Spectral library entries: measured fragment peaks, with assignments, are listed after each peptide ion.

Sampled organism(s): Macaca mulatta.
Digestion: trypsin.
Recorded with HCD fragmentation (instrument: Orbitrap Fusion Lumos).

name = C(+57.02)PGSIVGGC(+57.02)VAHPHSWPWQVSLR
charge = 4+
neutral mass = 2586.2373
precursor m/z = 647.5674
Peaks
159.092, 18 imm W / 175.118, 6 y1
178.218, 22 / 183.149, 23
185.165, 7 / 211.145, 14
227.104, 11 / 235.119, 7
256.145, 6 / 284.140, 12
286.142, 6 / 298.141, 10
315.166, 9 internal QVS / 333.157, 8
375.236, 11 y3 / 386.241, 5
402.146, 6 b4 / 412.189, 15
414.236, 21 / 443.252, 33 y7^2
474.305, 32 y4 / 482.293, 6
487.232, 5 a5 / 497.218, 8 b5-H2O
499.324, 15 / 515.231, 9 b5
517.799, 6 / 527.320, 52
529.287, 7 / 559.254, 100
577.816, 7 / 591.815, 12
602.364, 46 y5 / 614.299, 9 b6
622.319, 7 / 624.373, 6
634.354, 10 / 638.358, 12
639.349, 10 / 672.337, 7
697.368, 6 / 709.467, 8
737.457, 81 / 749.834, 6 b15-H2O^2
758.842, 9 b15^2 / 769.391, 79
788.443, 24 y6 / 838.388, 6
842.886, 7 b16-H2O^2 / 852.393, 7
865.496, 5 / 882.473, 24
885.494, 37 y7 / 963.553, 16
972.484, 15 / 987.481, 12 y17^2
1034.588, 15 / 1037.517, 8
1085.564, 19 / 1148.634, 38
1167.603, 13 / 1182.605, 8
1392.733, 9 y11 / 1393.717, 7
//
Estimated probability: 99%

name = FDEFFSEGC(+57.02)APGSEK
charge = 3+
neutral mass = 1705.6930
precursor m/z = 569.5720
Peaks
147.113, 4 y1 / 178.199, 7
178.217, 36 / 189.087, 5
199.071, 10 / 200.455, 4
218.060, 4 internal GC(+57.02) / 242.117, 4
249.126, 4 / 258.093, 5
259.135, 17 y5^2 / 263.103, 16 b2
267.150, 5 internal FF-CO / 280.935, 4
295.146, 5 internal FF / 312.167, 17
363.184, 7 y3 / 364.153, 5 a3
371.157, 11 internal PGSE / 374.138, 5 b3-H2O
392.145, 31 b3 / 420.208, 11 y4
442.196, 6 / 499.251, 8 y5-H2O
511.221, 6 y10^2 / 517.263, 100 y5
539.216, 13 b4 / 588.301, 29 y6
608.235, 7 / 658.292, 6 y12^2
686.275, 7 b5 / 744.384, 5
748.329, 12 y7 / 805.354, 35 y8
1021.426, 7 y10
//
Estimated probability: 99%

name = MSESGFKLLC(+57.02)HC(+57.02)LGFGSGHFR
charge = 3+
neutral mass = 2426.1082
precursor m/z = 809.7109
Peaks
175.120, 11 y1 / 178.200, 9
178.218, 38 / 191.085, 11 a2
201.070, 10 b2-H2O / 219.080, 19 b2
227.103, 16 / 298.099, 9 internal C(+57.02)H
330.113, 15 b3-H2O / 412.184, 15
588.795, 10 / 637.801, 10 y11^2
645.805, 9 b11^2 / 654.315, 18
660.323, 39 y6 / 680.313, 9
694.340, 11 / 705.191, 11
711.827, 11 / 717.811, 13 y12^2
725.818, 14 b12^2 / 727.810, 9
728.011, 10 / 728.208, 16
737.358, 9 / 766.365, 15
768.361, 11 / 773.027, 17
773.425, 17 / 774.356, 12 y13^2
803.718, 8 precursor-H2O^3 / 804.036, 11 precursor-NH3^3
807.393, 21 y7 / 830.896, 14 y14^2
864.412, 100 y8 / 881.232, 9
881.455, 10 / 894.955, 20 y15^2
895.445, 15 / 898.247, 13
898.494, 10 / 902.505, 17
902.755, 17 / 905.254, 16
905.503, 14 / 909.503, 20
909.758, 26 / 966.534, 10
968.487, 9 y16^2 / 977.495, 67 y9
993.502, 15 b9 / 996.985, 17 y17^2
997.490, 25 y17^2 iso1 / 1040.505, 31 y18^2
1105.036, 12 y19^2 / 1105.531, 20 y19^2 iso1
1137.528, 42 y10 / 1148.544, 19 y20^2
1149.046, 33 y20^2 iso1 / 1153.537, 16 b10
1274.589, 18 y11 / 1290.610, 10 b11
1434.621, 19 y12 / 1547.712, 9 y13
//
Estimated probability: 99%

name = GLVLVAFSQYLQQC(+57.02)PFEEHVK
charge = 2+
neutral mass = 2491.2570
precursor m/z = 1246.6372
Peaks
165.003, 6 / 168.065, 7
171.113, 7 b2 / 177.177, 6
178.209, 100 / 204.086, 22
217.594, 7 / 225.161, 8
270.182, 52 b3 / 355.271, 15 a4
366.141, 12 / 383.265, 23 b4
454.318, 10 / 482.336, 20 b5
512.284, 13 y4 / 553.368, 18 b6
701.472, 9 / 821.444, 8
885.443, 45 y7 / 1045.476, 33 y8
1046.464, 16 / 1156.512, 16 y9-NH3
1173.527, 16 y9 / 1174.553, 12
1285.567, 12 / 1301.612, 20 y10
1414.675, 29 y11 / 1416.661, 15
1577.741, 27 y12 / 1578.725, 21
1689.750, 15 / 1706.814, 12
1792.843, 27 y14 / 1793.824, 33
1940.882, 19 / 1941.911, 11
//
Estimated probability: 99%